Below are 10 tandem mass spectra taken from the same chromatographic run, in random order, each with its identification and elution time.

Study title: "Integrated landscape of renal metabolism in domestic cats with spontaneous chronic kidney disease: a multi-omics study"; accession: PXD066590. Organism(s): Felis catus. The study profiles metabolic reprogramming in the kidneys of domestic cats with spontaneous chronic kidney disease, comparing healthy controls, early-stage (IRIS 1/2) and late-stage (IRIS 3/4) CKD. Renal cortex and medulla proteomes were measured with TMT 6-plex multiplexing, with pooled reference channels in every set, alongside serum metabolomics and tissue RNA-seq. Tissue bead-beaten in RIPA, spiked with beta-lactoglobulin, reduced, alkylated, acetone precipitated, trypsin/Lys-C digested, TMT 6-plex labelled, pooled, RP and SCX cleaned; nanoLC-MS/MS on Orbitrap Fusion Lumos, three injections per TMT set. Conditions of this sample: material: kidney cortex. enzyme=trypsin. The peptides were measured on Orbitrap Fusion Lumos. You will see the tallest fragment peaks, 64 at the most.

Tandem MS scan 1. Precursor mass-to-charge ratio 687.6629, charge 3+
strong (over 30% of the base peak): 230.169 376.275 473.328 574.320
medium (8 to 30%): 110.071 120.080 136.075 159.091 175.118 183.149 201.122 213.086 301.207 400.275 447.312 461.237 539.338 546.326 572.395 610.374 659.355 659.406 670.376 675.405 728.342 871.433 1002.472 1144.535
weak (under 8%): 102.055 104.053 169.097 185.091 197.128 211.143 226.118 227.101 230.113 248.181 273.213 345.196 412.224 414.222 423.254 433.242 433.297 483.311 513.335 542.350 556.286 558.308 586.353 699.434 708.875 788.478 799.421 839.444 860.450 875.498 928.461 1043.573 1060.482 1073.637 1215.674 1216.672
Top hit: (tmt)-N(deam)NVTPDMMEEMYK(tmt) 0.95
Assigned peaks: 102.055 E immonium; 104.053 M immonium; 136.075 Y immonium; 230.169 intact tag; 345.196 b1; 376.275 y1; 539.338 y2; 558.308 b3; 659.355 b4; 670.376 y3; 799.421 y4; 871.433 b6; 928.461 y5; 1002.472 b7
Elution time: 128.4 minutes

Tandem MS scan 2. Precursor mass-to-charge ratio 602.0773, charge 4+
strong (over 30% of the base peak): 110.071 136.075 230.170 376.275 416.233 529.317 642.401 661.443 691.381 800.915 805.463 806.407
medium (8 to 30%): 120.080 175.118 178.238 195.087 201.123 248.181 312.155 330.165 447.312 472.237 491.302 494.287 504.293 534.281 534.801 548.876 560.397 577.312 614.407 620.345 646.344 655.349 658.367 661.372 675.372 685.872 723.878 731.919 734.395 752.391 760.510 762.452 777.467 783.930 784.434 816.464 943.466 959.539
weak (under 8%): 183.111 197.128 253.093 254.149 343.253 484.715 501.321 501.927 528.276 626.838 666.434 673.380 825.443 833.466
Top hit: (tmt)-ADIIYPGHGPVIHN(deam)AEDK(tmt) 0.99
Assigned peaks: 110.071 H immonium; 136.075 Y immonium; 195.087 internal GH; 197.128 internal PV; 230.170 intact tag; 253.093 internal HN(deam); 254.149 internal GPV; 376.275 y1; 416.233 b2; 472.237 y6²⁺; 491.302 y2; 501.321 a3; 501.927 y12³⁺; 529.317 b3; 534.281 y13³⁺; 577.312 b9²⁺; 614.407 a4; 620.345 y3; 626.838 y9²⁺; 642.401 b4; 646.344 y10-H2O²⁺; 655.349 y10²⁺; 675.372 b11²⁺; 691.381 y4; 723.878 y11²⁺; 731.919 b12²⁺; 752.391 y12²⁺; 777.467 a5; 800.915 y13²⁺; 805.463 b5; 806.407 y5; 943.466 y6; 959.539 b7
Elution time: 81.9 minutes

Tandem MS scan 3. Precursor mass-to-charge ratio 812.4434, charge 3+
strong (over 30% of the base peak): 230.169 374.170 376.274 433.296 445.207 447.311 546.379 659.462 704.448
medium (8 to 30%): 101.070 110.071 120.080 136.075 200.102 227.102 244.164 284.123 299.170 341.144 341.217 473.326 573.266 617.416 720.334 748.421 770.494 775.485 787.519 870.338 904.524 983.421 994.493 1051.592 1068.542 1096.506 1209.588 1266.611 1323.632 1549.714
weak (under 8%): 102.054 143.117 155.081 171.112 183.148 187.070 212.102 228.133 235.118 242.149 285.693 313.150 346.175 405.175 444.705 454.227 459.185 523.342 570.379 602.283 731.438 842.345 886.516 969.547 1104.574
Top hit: DAESC(cam)GLHLLLGGPEVQLVAK(tmt) 0.99
Assigned peaks: 101.070 Q immonium; 102.054 E immonium; 110.071 H immonium; 143.117 internal GL-CO; 155.081 internal GP; 171.112 internal GL; 187.070 b2; 212.102 internal GGP; 227.102 internal PE; 228.133 internal VQ; 230.169 intact tag; 242.149 internal QL; 284.123 internal GPE; 341.144 internal GGPE; 341.217 internal VQL; 376.274 y1; 447.311 y2; 454.227 internal PEVQ; 546.379 y3; 659.462 y4; 770.494 y5-NH3; 787.519 y5; 842.345 a8; 870.338 b8; 983.421 b9; 1051.592 y18-H2O²⁺; 1096.506 b10; 1209.588 b11; 1266.611 b12; 1323.632 b13; 1549.714 b15
Elution time: 146.4 minutes

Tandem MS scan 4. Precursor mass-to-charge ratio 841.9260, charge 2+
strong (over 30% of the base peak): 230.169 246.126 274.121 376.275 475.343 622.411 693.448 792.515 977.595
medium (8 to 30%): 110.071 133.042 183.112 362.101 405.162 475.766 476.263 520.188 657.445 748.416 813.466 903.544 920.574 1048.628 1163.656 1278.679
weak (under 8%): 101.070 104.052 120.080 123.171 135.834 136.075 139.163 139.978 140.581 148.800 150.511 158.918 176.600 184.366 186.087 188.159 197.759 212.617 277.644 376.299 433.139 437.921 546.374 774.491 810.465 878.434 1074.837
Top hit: C(cam)LMDDAGQVAFVK(tmt) 0.99
Assigned peaks: 101.070 Q immonium; 104.052 M immonium; 120.080 F immonium; 133.042 a1; 186.087 internal GQ; 230.169 intact tag; 246.126 a2; 274.121 b2; 362.101 internal MDD; 376.275 y1; 405.162 b3; 433.139 internal MDDA; 475.343 y2; 520.188 b4; 622.411 y3; 693.448 y4; 792.515 y5; 903.544 y6-NH3; 920.574 y6; 977.595 y7; 1048.628 y8; 1163.656 y9; 1278.679 y10
Elution time: 116.5 minutes

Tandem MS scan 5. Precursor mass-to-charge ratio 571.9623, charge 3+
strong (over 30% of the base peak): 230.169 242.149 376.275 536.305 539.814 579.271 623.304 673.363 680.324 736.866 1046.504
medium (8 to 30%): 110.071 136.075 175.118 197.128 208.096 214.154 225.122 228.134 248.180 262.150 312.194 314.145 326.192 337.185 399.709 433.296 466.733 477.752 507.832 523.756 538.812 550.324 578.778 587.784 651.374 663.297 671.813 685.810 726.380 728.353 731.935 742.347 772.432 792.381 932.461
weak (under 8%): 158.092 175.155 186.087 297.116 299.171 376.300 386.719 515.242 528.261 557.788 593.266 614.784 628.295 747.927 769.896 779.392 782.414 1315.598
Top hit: LQINAQNC(cam)VHC(cam)K(tmt) 0.99
Assigned peaks: 110.071 H immonium; 158.092 internal NA-CO; 186.087 internal NA; 214.154 a2; 225.122 b2-NH3; 228.134 internal IN; 230.169 intact tag; 242.149 b2; 299.171 internal INA; 314.145 internal NAQ; 337.185 y3²⁺; 376.275 y1; 386.719 y4²⁺; 466.733 y5²⁺; 515.242 y6-NH3²⁺; 523.756 y6²⁺; 536.305 y2; 579.271 y7-NH3²⁺; 587.784 y7²⁺; 614.784 y8-NH3²⁺; 623.304 y8²⁺; 671.813 y9-NH3²⁺; 673.363 y3; 680.324 y9²⁺; 728.353 y10-NH3²⁺; 736.866 y10²⁺; 772.432 y4; 782.414 b7; 792.381 y11-NH3²⁺; 932.461 y5; 1046.504 y6
Elution time: 25.6 minutes

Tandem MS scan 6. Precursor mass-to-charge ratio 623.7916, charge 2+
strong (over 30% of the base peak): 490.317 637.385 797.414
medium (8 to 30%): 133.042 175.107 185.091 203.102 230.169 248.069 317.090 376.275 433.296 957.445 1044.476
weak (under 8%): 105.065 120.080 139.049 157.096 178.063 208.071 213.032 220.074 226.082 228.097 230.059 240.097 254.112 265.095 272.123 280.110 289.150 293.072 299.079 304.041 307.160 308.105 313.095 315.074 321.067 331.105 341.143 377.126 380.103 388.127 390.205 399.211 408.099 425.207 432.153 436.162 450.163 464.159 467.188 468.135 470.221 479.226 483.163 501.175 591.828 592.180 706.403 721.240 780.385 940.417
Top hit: TTSC(cam)C(cam)FGGK(tmt) 0.99
Assigned peaks: 120.080 F immonium; 133.042 C(cam) immonium; 175.107 a2; 185.091 b2-H2O; 203.102 b2; 220.074 internal SC(cam)-CO; 230.059 internal SC(cam)-H2O; 230.169 intact tag; 248.069 internal SC(cam); 272.123 b3-H2O; 280.110 internal C(cam)F-CO; 293.072 internal C(cam)C(cam)-CO; 308.105 internal C(cam)F; 321.067 internal C(cam)C(cam); 376.275 y1; 399.211 y5²⁺; 408.099 internal SC(cam)C(cam); 432.153 b4-H2O; 433.296 y2; 450.163 b4; 468.135 internal C(cam)C(cam)F; 479.226 y6²⁺; 490.317 y3; 592.180 b5-H2O; 637.385 y4; 780.385 y5-NH3; 797.414 y5; 940.417 y6-NH3; 957.445 y6; 1044.476 y7
Elution time: 24.5 minutes

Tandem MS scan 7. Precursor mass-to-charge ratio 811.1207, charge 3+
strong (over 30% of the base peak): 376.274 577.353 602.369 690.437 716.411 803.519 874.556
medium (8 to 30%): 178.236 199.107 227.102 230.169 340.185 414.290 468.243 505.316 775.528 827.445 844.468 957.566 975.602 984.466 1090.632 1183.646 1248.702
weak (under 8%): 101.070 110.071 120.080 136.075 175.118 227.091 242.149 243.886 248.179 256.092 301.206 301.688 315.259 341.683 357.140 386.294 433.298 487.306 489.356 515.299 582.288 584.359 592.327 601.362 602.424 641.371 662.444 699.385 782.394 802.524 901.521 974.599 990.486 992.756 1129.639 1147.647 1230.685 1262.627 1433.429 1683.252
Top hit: (tmt)-ALYLIATN(deam)GTPELQNPEK(tmt) 0.99
Assigned peaks: 101.070 Q immonium; 136.075 Y immonium; 199.107 internal TP; 227.102 internal PE; 230.169 intact tag; 242.149 internal LQ; 301.206 b1; 301.688 y3²⁺; 340.185 internal PEL; 376.274 y1; 386.294 a2; 414.290 b2; 468.243 internal PELQ; 487.306 y2-H2O; 505.316 y2; 577.353 b3; 582.288 internal PELQN; 584.359 y3-H2O; 592.327 y8²⁺; 602.369 y3; 662.444 a4; 690.437 b4; 699.385 y4-NH3; 716.411 y4; 775.528 a5; 803.519 b5; 827.445 y5-NH3; 844.468 y5; 874.556 b6; 975.602 b7; 1090.632 b8; 1129.639 b9-H2O; 1147.647 b9; 1183.646 y8; 1230.685 b10-H2O; 1248.702 b10
Elution time: 141.7 minutes

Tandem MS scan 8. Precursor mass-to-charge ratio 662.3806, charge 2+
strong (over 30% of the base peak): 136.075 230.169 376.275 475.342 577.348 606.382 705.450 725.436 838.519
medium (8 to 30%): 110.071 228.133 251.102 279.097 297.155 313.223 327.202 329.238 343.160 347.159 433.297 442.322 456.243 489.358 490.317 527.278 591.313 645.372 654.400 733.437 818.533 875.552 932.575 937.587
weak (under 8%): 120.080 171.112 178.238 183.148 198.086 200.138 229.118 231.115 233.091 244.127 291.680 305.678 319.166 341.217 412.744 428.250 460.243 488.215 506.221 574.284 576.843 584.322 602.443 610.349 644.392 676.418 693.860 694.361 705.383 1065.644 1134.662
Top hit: YDLGGLVMVK(tmt) 0.99
Assigned peaks: 136.075 Y immonium; 171.112 internal LG; 228.133 internal LGG; 229.118 internal DL; 230.169 intact tag; 231.115 internal VM; 251.102 a2; 279.097 b2; 327.202 internal GGLV; 341.217 internal LGGL; 343.160 internal DLGG; 376.275 y1; 475.342 y2; 488.215 b5-H2O; 506.221 b5; 606.382 y3; 705.450 y4; 818.533 y5; 875.552 y6; 932.575 y7
Elution time: 128.6 minutes

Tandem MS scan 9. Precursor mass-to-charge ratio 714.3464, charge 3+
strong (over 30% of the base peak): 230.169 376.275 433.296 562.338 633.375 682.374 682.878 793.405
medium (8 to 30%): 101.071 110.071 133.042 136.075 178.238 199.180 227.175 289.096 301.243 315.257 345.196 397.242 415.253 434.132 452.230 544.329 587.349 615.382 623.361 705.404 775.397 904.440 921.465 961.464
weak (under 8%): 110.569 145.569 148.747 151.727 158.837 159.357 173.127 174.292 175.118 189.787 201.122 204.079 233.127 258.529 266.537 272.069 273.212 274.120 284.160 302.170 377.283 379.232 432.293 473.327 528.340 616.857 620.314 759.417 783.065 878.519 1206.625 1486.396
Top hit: LLSTLC(cam)SADVC(cam)QC(cam)AEGK(tmt) 0.99
Assigned peaks: 101.071 Q immonium; 133.042 C(cam) immonium; 173.127 internal LS-CO; 199.180 a2; 201.122 internal LS; 227.175 b2; 230.169 intact tag; 274.120 internal LC(cam); 284.160 internal LST-H2O; 289.096 internal C(cam)Q; 302.170 internal LST; 376.275 y1; 397.242 b4-H2O; 415.253 b4; 433.296 y2; 434.132 internal C(cam)SAD; 452.230 y6-H2O²⁺; 528.340 b5; 544.329 y3-H2O; 562.338 y3; 633.375 y4; 775.397 b7; 793.405 y5; 904.440 y6-NH3; 921.465 y6; 961.464 b9
Elution time: 81.3 minutes

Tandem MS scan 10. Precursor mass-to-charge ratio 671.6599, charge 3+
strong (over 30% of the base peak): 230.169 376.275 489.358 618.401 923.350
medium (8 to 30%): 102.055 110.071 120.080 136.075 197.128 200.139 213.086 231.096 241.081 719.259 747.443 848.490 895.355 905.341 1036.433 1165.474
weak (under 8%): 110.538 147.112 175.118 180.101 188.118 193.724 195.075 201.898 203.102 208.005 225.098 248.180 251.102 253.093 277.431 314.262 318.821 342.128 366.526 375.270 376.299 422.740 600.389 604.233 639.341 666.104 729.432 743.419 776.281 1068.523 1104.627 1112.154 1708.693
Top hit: YDTDHSGFIETEELK(tmt) 0.99
Assigned peaks: 102.055 E immonium; 110.071 H immonium; 120.080 F immonium; 136.075 Y immonium; 203.102 internal ET-CO; 213.086 internal ET-H2O; 225.098 internal HS; 230.169 intact tag; 231.096 internal ET; 251.102 a2; 253.093 internal DH; 376.275 y1; 489.358 y2; 600.389 y3-H2O; 618.401 y3; 639.341 y9-NH3²⁺; 719.259 b6; 729.432 y4-H2O; 747.443 y4; 776.281 b7; 848.490 y5; 895.355 a8; 905.341 b8-H2O; 923.350 b8; 1036.433 b9; 1165.474 b10
Elution time: 75.8 minutes